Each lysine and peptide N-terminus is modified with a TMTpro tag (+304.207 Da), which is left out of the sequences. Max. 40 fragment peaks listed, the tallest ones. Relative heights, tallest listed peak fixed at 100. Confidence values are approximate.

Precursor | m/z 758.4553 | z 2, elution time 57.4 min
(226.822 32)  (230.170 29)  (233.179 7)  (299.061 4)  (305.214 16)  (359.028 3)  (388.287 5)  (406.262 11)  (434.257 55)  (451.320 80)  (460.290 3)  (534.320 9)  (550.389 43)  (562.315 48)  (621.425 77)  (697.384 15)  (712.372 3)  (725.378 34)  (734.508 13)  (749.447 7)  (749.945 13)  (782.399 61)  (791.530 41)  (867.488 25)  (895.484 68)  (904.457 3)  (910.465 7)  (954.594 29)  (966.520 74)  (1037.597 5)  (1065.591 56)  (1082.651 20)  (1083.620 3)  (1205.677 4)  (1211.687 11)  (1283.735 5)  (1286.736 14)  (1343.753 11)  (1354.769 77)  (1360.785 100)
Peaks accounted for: 451.320 [y1]; 550.389 [y2]; 621.425 [y3]; 734.508 [y4]; 791.530 [y5]; 954.594 [y6]; 1082.651 [y7]; 434.257 [b1]; 562.315 [b2]; 725.378 [b3]; 782.399 [b4]; 895.484 [b5]; 966.520 [b6]; 1065.591 [b7]; 406.262 [a1]; 534.320 [a2]; 697.384 [a3]; 867.488 [a5]; 1037.597 [a7]; 749.447 [p-H2O²⁺]; 749.945 [p-NH3²⁺]; 305.214 [whole tag]
Peptide matches:
  EQYGIAVK (99%)
Elemental formula: C57[13C]14H116N12[15N]4O19
Theoretical neutral mass: 1514.8954 Da
Matched intensity: 71%
Backbone bonds with an ion: 7 of 7
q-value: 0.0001
Organism: Bdellovibrio bacteriovorus
Precursor neutral mass: 1514.896 Da
Order taken from the database: none

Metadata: Origin (species): Bdellovibrio bacteriovorus HD100. Sample details: strain: HD100 and K-12 MG1655; material: cell pellet; genotype: wild type; medium: Ca/HEPES buffer. Protease for the digest: trypsin. The instrument was Orbitrap Fusion Lumos.